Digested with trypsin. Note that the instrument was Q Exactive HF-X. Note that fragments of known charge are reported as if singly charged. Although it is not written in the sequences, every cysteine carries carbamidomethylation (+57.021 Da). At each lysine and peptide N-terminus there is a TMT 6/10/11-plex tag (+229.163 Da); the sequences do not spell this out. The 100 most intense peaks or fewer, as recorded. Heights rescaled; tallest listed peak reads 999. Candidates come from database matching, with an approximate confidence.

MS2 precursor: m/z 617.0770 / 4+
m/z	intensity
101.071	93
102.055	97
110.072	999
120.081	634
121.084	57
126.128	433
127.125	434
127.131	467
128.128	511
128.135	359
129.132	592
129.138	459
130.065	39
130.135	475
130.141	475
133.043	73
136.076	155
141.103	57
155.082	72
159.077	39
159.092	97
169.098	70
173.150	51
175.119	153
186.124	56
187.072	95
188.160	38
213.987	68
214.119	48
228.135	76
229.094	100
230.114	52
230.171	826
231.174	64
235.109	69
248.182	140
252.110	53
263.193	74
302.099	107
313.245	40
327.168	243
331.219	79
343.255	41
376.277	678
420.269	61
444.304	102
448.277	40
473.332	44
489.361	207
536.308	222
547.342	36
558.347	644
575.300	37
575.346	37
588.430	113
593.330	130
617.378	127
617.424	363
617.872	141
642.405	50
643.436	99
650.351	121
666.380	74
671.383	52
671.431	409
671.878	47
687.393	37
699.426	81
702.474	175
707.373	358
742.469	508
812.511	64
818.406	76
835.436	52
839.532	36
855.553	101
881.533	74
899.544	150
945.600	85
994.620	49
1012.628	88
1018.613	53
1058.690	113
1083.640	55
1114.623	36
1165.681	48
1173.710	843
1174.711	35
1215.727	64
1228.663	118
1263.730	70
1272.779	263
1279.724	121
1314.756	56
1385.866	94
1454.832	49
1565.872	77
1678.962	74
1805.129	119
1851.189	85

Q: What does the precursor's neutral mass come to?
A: 2464.279 Da. Working: subtract the proton mass 1.00728 from the m/z, then multiply by 4.

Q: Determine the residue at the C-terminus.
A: That is lysine (K).

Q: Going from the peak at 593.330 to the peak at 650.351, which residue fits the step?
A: A gap of 57.021 fits glycine (G), residue mass 57.021.

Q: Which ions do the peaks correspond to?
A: 376.277 = y1, 536.308 = y2, 593.330 = y3, 650.351 = y4, 707.373 = y5, 835.436 = y6, 331.219 = b1, 444.304 = b2, 558.347 = b3, 671.431 = b4, 742.469 = b5, 855.553 = b6, 1083.640 = b8, 818.406 = y6-NH3, 1165.681 = b9-NH3, 643.436 = a4, 302.099 = int(GED), 101.071 = Imm-Q, 102.055 = Imm-E, 120.081 = Imm-F, 133.043 = Imm-C(cam), 230.171 = whole tag, 126.128 = reporter, 127.125 = reporter, 127.131 = reporter, 128.128 = reporter, 128.135 = reporter, 129.132 = reporter, 129.138 = reporter, 130.135 = reporter, 130.141 = reporter, 121.084 = Imm-F+i, 231.174 = whole tag+i

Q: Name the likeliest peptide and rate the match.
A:
  TINIALNNVGEDFQGGGCK (confidence 99%)

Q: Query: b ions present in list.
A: b1, b2, b3, b4, b5, b6 and b8.